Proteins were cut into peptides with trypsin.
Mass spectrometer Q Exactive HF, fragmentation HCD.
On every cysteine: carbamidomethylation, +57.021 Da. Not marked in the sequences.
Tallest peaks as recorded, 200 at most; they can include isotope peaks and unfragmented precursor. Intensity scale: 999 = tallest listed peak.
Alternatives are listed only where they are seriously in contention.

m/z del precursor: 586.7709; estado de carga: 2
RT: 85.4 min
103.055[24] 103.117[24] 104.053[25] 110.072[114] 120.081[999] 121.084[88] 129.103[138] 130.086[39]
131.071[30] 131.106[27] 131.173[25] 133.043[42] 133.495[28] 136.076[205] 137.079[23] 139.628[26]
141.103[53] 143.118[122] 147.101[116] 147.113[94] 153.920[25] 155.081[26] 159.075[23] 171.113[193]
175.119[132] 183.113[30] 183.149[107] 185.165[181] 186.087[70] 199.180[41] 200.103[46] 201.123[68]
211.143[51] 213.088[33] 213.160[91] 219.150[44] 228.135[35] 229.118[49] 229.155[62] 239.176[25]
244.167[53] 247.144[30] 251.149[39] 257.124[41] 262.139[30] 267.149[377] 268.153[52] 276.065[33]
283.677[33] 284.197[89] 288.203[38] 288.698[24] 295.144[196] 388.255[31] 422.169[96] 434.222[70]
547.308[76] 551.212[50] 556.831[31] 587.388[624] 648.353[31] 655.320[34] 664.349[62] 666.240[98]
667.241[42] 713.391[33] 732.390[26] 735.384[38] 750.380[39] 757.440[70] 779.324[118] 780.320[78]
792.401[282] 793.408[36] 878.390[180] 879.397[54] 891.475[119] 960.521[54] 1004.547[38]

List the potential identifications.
{"FFVLDECDK": "99%"}

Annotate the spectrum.
120.081 = immonium F | 121.084 = immonium F isotope | 129.103 = y1-H2O | 130.086 = y1-NH3 | 133.043 = immonium C(cam) | 147.113 = y1 | 262.139 = y2 | 267.149 = a2 | 268.153 = a2 isotope | 295.144 = b2 | 422.169 = y3 | 551.212 = y4 | 666.240 = y5 | 667.241 = y5 isotope | 779.324 = y6 | 878.390 = y7 | 879.397 = y7 isotope

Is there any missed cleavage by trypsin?
No site was missed.

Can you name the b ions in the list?
b2.